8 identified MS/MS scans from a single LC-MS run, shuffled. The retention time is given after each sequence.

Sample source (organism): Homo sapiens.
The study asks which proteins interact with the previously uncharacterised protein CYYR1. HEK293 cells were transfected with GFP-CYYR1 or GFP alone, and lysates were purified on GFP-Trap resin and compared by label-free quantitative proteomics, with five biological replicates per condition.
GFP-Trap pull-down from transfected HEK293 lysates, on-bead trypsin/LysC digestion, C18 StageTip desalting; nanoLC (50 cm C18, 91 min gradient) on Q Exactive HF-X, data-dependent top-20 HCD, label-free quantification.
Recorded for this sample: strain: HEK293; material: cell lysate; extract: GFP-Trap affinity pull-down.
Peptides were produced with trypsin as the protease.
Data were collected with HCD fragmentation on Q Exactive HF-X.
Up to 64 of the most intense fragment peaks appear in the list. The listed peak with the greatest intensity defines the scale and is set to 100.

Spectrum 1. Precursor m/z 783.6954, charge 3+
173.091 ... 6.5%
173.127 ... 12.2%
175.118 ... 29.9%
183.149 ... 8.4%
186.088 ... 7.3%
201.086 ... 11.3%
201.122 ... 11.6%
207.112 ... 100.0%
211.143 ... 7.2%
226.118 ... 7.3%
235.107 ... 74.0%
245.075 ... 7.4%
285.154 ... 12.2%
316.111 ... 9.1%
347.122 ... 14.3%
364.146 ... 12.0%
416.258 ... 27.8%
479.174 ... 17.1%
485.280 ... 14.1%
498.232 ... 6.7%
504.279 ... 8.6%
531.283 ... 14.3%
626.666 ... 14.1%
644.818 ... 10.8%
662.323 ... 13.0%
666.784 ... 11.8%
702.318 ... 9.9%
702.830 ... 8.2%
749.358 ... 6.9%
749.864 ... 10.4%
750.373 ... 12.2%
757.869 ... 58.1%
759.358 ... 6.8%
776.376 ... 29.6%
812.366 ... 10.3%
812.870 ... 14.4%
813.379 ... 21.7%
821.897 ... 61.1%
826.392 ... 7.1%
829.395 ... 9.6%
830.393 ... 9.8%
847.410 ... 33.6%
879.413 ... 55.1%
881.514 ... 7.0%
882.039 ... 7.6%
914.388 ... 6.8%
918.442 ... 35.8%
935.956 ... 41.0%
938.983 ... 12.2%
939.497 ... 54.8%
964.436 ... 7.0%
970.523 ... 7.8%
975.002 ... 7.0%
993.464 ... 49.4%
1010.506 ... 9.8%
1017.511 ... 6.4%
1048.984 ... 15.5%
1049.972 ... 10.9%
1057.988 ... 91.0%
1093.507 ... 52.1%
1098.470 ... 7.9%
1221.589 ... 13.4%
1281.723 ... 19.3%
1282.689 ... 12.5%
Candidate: YAEDLDQPERDVAANMDQIR (very high)
Fragment assignments: 207.112 a2; 1057.988 y18^2; 235.107 b2; 821.897 y14^2; 757.869 y13^2; 879.413 y15^2; 1093.507 y19^2; 993.464 y17^2; 935.956 y16^2; 918.442 y8; 847.410 y7; 175.118 y1; 776.376 y6; 416.258 y3; 813.379 y14-NH3^2; 479.174 b4; 1048.984 y18-H2O^2; 531.283 y4; 662.323 y5; 364.146 b3; 666.784 b11^2; 201.086 AE internal; 644.818 y11^2; 749.864 y13-NH3^2 M+1; 830.393 y7-H2O M+1; 829.395 y7-H2O; 316.111 AED internal; 245.075 ED internal; 186.088 AN internal; 226.118 QP internal; 749.358 y13-NH3^2; 914.388 b8-H2O; 173.091 AE-CO internal; 1017.511 y9
Elution time: 59.5 minutes

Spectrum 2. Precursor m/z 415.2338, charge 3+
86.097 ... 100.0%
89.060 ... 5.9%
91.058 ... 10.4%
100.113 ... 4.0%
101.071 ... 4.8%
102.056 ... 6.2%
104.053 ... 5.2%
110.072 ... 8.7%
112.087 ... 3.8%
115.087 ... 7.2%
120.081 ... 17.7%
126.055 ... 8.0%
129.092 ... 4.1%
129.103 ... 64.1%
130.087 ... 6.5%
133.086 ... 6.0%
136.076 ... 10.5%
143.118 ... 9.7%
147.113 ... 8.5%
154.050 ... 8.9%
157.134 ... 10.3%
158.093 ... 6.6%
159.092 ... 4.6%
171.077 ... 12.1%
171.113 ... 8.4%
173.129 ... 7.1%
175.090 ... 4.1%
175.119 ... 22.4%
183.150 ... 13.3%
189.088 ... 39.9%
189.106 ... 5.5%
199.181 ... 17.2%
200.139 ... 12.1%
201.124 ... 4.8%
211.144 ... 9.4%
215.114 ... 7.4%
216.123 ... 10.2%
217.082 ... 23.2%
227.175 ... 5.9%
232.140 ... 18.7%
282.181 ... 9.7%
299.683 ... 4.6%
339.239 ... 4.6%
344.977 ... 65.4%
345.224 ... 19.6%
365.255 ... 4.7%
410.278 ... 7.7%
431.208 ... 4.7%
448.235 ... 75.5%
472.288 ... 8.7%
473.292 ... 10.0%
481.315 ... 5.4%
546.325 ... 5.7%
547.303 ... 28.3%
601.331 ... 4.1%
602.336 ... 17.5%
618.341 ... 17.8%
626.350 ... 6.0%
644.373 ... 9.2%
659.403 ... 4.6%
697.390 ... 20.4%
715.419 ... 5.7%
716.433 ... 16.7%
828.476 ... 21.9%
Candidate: SEAKPLAVCLGR (very high)
Fragment assignments: 86.097 L/I immonium; 448.235 y4; 189.088 a2; 547.303 y5; 217.082 b2; 175.119 y1; 828.476 y8; 697.390 b7; 345.224 y3; 232.140 y2; 618.341 y6; 183.150 PL-CO internal; 200.139 AK internal; 143.118 AV-CO internal; 282.181 PLA internal; 211.144 PL internal; 171.113 AV internal; 410.278 AKPL internal; 215.114 y2-NH3; 158.093 y1-NH3; 102.056 E immonium; 626.350 b6; 431.208 y4-NH3; 339.239 KPL internal; 112.087 R-NH3 immonium
Elution time: 40.8 minutes

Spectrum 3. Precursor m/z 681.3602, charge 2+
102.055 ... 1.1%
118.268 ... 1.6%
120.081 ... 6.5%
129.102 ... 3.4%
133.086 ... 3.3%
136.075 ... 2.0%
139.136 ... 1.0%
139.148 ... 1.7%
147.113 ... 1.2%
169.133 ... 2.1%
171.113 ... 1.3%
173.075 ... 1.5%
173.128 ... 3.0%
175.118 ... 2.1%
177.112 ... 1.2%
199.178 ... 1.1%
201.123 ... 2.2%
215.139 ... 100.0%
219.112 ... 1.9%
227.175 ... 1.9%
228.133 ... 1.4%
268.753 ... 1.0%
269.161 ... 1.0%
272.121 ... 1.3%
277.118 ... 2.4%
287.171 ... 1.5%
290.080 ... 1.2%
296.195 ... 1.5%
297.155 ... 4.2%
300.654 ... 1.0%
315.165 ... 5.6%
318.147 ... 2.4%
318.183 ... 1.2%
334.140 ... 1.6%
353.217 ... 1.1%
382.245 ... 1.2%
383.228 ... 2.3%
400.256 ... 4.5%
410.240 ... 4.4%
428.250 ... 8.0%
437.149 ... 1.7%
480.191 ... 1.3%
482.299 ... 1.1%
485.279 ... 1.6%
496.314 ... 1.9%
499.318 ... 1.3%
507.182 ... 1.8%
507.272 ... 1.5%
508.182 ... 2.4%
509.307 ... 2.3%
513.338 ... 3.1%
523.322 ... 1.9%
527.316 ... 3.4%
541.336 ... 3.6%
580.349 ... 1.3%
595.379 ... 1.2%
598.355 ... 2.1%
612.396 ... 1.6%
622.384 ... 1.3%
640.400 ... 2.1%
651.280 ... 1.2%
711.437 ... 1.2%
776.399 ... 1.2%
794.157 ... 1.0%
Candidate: LGGSLIVAFEGCPV (very high)
Fragment assignments: 215.139 y2; 428.250 b5; 120.081 F immonium; 315.165 b4; 400.256 a5; 410.240 b5-H2O; 297.155 b4-H2O; 541.336 b6; 513.338 a6; 173.128 SL-CO internal; 277.118 FE internal; 318.147 y3; 201.123 SL internal; 640.400 b7; 523.322 b6-H2O; 227.175 LI internal; 219.112 AF internal; 437.149 FEGC internal; 334.140 FEG internal; 287.171 a4; 228.133 b3; 171.113 b2; 622.384 b7-H2O; 318.183 VAF internal; 711.437 b8; 290.080 EGC internal; 651.280 y6; 102.055 E immonium
Elution time: 103.6 minutes

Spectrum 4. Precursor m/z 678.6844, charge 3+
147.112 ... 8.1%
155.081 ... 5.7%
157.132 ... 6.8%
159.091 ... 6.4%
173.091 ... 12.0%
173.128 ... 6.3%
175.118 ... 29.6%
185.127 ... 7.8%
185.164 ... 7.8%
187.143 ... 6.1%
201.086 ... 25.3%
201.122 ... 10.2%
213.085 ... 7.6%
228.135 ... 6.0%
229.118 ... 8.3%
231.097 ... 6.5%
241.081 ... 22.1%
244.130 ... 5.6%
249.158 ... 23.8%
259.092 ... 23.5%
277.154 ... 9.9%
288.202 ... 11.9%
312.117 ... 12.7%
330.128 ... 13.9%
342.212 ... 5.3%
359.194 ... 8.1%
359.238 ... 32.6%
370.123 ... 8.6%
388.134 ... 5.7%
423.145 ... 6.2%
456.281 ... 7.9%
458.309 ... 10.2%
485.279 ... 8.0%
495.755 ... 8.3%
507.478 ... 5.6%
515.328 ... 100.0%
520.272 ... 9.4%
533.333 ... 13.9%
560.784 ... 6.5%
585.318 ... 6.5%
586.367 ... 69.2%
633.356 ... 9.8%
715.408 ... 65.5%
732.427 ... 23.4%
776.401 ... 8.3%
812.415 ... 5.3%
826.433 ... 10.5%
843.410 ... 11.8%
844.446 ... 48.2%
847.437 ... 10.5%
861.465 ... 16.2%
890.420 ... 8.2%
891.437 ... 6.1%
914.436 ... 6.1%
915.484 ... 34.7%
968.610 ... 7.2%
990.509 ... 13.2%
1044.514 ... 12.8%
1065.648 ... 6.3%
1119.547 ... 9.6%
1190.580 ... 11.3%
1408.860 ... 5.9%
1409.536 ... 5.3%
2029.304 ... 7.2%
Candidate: YLKDLVEEEAEEAGVALR (very high)
Fragment assignments: 515.328 y5; 586.367 y6; 715.408 y7; 844.446 y8; 915.484 y9; 359.238 y3; 175.118 y1; 201.086 EA internal; 249.158 a2; 259.092 EE internal; 732.427 b6; 241.081 EE-H2O internal; 861.465 b7; 330.128 EEA internal; 990.509 b8; 1044.514 y10; 312.117 EEA-H2O internal; 173.091 EA-CO internal; 288.202 y2; 1190.580 b10; 826.433 y8-H2O; 201.122 DL-CO internal; 458.309 y4; 277.154 b2; 633.356 b5; 1119.547 b9; 520.272 b4; 370.123 EEE-H2O internal; 495.755 b8^2; 229.118 DL internal; 456.281 KDLV internal; 185.127 AL internal; 157.132 AL-CO internal; 231.097 EE-CO internal; 228.135 AGV internal; 388.134 EEE internal; 244.130 KD internal; 342.212 y3-NH3
Elution time: 76.7 minutes

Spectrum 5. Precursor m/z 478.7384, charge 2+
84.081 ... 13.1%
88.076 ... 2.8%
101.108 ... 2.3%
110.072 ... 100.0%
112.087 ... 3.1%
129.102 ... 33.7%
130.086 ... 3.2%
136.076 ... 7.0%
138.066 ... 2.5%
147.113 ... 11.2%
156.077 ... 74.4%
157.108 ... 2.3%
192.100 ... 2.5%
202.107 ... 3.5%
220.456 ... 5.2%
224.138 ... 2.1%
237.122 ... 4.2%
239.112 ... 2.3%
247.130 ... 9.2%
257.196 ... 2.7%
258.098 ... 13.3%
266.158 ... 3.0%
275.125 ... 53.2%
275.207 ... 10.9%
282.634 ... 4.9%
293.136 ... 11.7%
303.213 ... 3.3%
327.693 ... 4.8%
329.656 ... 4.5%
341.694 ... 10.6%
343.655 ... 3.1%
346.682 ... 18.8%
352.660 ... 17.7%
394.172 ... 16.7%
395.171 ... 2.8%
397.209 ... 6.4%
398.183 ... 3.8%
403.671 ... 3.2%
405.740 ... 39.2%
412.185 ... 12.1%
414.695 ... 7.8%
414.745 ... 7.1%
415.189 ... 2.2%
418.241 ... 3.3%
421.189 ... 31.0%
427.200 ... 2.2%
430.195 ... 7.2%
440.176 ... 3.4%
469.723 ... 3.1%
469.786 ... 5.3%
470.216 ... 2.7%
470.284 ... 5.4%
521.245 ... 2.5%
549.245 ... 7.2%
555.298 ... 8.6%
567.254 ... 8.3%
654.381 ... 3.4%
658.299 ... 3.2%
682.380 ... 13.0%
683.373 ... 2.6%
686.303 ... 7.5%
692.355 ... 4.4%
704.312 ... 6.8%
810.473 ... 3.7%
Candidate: YTHHDRK (very high)
Fragment assignments: 110.072 H immonium; 129.102 y1-H2O; 346.682 y5^2; 84.081 K-NH3 immonium; 147.113 y1; 555.298 y4; 136.076 Y immonium; 397.209 y6^2; 692.355 y5; 237.122 a2; 418.241 y3; 303.213 y2; 130.086 y1-NH3; 112.087 R-NH3 immonium; 101.108 K immonium
Elution time: 14.3 minutes

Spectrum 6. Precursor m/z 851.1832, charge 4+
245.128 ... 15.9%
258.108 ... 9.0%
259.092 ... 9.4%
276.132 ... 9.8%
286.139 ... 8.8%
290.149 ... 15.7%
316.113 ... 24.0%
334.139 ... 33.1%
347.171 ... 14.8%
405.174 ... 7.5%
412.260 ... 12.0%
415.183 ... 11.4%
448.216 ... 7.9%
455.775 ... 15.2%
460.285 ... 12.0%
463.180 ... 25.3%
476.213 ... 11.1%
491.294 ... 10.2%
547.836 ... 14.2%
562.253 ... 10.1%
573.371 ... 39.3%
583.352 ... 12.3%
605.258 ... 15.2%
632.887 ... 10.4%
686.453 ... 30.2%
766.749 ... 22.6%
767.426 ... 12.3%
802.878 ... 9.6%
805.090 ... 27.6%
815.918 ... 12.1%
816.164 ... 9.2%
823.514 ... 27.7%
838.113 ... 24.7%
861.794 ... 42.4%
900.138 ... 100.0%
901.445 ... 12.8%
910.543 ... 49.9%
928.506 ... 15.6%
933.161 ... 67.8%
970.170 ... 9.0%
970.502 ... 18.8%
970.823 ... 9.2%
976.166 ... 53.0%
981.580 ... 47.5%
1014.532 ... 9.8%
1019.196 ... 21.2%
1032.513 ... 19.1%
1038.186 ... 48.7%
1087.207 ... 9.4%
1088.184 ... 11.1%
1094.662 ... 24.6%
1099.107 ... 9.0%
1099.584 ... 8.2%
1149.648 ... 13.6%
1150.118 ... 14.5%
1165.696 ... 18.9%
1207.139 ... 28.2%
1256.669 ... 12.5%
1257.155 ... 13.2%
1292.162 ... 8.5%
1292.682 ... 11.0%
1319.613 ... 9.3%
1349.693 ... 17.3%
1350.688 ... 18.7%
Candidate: AAFGEEVDAVDTGISRETSSDVALASHILTALR (very high)
Fragment assignments: 900.138 y26^3; 933.161 y27^3; 976.166 y28^3; 910.543 y8; 1038.186 y30^3; 981.580 y9; 861.794 y25^3; 573.371 y5; 334.139 FGE internal; 686.453 y6; 1207.139 y23^2; 823.514 y7; 805.090 y23^3; 463.180 FGEE internal; 838.113 y24^3; 1094.662 y10; 316.113 GEE internal; 766.749 y22^3; 1019.196 y29^3; 1165.696 y11; 1349.693 y26^2; 290.149 b3; 605.258 b6; 455.775 y8^2; 347.171 b4; 547.836 y10^2; 1256.669 y24^2; 583.352 y11^2; 460.285 y4; 412.260 y7^2; 415.183 GEEV internal; 476.213 b5; 632.887 y12^2; 491.294 y9^2; 276.132 AFG internal; 1087.207 y31^3; 259.092 EE internal; 1099.107 y21^2; 286.139 VDA internal; 448.216 a5; 405.174 AFGE internal
Elution time: 95.1 minutes

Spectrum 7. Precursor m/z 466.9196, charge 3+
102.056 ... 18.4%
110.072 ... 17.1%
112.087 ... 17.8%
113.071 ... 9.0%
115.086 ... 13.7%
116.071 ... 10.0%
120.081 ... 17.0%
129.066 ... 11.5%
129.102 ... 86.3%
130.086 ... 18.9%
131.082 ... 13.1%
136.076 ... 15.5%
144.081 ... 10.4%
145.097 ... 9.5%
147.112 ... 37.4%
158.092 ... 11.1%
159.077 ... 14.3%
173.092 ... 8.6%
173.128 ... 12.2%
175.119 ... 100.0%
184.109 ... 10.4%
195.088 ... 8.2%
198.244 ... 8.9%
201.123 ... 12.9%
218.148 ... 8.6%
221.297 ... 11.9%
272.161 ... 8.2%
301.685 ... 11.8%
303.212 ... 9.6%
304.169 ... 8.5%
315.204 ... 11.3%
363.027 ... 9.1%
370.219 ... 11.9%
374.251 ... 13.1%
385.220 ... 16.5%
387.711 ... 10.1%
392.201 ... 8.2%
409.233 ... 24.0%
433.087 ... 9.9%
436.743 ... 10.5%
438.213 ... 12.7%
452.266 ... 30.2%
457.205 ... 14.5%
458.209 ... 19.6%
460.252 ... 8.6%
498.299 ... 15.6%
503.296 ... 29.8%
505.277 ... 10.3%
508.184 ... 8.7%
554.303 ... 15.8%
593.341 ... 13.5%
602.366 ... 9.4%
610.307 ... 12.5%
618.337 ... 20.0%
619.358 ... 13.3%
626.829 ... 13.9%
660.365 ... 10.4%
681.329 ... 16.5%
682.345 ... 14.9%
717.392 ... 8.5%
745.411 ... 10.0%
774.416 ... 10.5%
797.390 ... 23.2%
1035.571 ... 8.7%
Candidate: NRVPSAGDVEKAR (very high)
Fragment assignments: 175.119 y1; 503.296 y4; 797.390 b8; 102.056 E immonium; 112.087 R-NH3 immonium; 554.303 b5; 374.251 y3; 370.219 b3; 301.685 y5^2; 158.092 y1-NH3; 774.416 y7; 387.711 y7^2; 602.366 y5; 304.169 b6-H2O^2; 717.392 y6
Elution time: 22.0 minutes

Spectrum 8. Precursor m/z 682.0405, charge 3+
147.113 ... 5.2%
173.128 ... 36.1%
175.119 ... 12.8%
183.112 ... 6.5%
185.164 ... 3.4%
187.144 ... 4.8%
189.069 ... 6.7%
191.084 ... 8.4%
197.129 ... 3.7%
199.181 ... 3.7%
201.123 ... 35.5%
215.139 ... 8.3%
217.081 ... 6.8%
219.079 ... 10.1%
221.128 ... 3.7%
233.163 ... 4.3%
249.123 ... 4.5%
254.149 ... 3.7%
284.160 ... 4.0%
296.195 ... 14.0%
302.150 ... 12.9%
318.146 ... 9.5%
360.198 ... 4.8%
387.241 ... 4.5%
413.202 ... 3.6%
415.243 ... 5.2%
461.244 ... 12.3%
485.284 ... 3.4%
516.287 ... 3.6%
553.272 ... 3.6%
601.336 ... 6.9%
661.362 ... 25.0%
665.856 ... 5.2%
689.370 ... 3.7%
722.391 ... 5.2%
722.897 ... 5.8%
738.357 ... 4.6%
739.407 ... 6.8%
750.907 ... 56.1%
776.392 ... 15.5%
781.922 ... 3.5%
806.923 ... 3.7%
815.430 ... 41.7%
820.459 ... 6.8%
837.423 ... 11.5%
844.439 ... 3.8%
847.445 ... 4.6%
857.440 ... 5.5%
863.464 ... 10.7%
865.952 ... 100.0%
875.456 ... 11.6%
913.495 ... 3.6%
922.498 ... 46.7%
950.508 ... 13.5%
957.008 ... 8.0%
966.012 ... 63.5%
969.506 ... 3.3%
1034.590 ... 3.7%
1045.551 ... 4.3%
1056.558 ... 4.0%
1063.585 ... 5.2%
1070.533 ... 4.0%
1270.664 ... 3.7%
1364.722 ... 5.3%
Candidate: ISITEGIERGIVDSITGQR (very high)
Fragment assignments: 865.952 y16^2; 966.012 y18^2; 750.907 y14^2; 922.498 y17^2; 815.430 y15^2; 173.128 a2; 201.123 b2; 661.362 y6; 776.392 y7; 296.195 b3-H2O; 175.119 y1; 461.244 y4; 875.456 y8; 215.139 IT internal; 957.008 y18-H2O^2; 601.336 y11^2; 183.112 b2-H2O; 722.897 y13^2 M+1; 857.440 y8-H2O; 722.391 y13^2; 665.856 y12^2; 187.144 IT-CO internal; 360.198 y3; 1045.551 y10; 1056.558 b10; 197.129 IT-H2O internal; 806.923 y15-NH3^2; 913.495 y17-H2O^2
Elution time: 81.9 minutes